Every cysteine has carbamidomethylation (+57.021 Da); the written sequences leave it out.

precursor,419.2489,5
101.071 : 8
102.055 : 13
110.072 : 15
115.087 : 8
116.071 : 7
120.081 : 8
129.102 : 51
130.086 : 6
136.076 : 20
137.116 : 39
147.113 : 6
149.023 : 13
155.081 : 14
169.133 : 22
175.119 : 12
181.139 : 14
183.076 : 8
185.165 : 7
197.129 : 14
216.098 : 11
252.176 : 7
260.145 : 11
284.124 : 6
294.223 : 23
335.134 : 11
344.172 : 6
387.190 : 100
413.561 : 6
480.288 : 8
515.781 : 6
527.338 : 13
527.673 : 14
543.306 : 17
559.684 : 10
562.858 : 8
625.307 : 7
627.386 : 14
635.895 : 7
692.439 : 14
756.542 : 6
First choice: EATNPPVIQEEKPKKKKK, probability 90%
Modified residues: none
Monoisotopic mass: 2091.2052 Da
Error: +1.4 ppm
Intensity explained: 31%
From protein: Protein disulfide-isomerase A3 (PDIA3, P30101)
Organism: Homo sapiens
Precursor neutral mass: 2091.208 Da
Fragment matches:
Imm-Q	101.07
a_1	102.06
y_1-H2O	129.10
y_1-NH3	130.09
y_1	147.11
b_2-H2O	183.08
b_3-H2O	284.12
y_13 3+	527.34
y_13 3+ isotope	527.67
y_14 3+	559.68
y_9-H2O 2+	562.86
y_10-NH3 2+	627.39
y_10 2+	635.90
y_11 2+	692.44
y_6	756.54

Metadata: Sample from Homo sapiens. Experimental condition: strain: MCF-7; material: cell lysate; method: SILAC, Q Exactive; silac pair: MCF-7 vs MCF-7 control. The protease here was trypsin. The method of fragmentation was HCD.